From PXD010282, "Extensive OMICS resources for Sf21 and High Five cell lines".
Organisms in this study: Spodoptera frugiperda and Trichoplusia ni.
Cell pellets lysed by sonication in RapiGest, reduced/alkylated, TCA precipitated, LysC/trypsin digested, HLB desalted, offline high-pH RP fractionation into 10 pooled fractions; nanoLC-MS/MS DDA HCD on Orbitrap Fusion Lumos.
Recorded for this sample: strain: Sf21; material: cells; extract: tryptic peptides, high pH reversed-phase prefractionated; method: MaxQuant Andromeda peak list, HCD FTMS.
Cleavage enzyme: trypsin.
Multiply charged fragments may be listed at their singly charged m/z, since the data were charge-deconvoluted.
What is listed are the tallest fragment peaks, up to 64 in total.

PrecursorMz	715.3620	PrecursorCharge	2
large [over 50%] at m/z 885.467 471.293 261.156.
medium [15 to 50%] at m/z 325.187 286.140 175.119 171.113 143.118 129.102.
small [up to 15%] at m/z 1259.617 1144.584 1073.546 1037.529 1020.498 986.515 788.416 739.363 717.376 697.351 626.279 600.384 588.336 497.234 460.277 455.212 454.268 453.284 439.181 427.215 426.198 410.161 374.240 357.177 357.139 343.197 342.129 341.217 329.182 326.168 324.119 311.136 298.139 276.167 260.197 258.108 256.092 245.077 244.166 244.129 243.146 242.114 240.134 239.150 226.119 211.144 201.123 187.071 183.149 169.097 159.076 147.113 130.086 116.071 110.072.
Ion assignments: 147.113 [y1 +K], 260.197 [y2 +L], 460.277 [y4 +AE], 588.336 [y5 +Q], 717.376 [y6 +E], 788.416 [y7 +A], 885.467 [y8 +P], 986.515 [y9 +T], 1073.546 [y10 +S], 1144.584 [y11 +A], 1259.617 [y12 +N[Deamidated]], 171.113 [b2 +VA], 286.140 [b3 +N[Deamidated]], 357.177 [b4 +A], 129.102 [y1-H2O], 130.086 [y1-NH3], 426.198 [b5-H2O], 143.118 [a2], 329.182 [a4], 258.108 [int. AN[Deamidated]A], 298.139 [int. PAE], 497.234 [int. PAEQA], 626.279 [int. PAEQAE]
Leading candidate: VAN[Deamidated]ASTPAEQAELK (prob. 99%)
Modifications: deamidation on N3
Chemical formula: C60H100N16O24
Theoretical neutral mass: 1428.7096 Da
Precursor error: -0.1 ppm
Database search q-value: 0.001
Order not fixed by the main ion series: V1-A2, A11-E12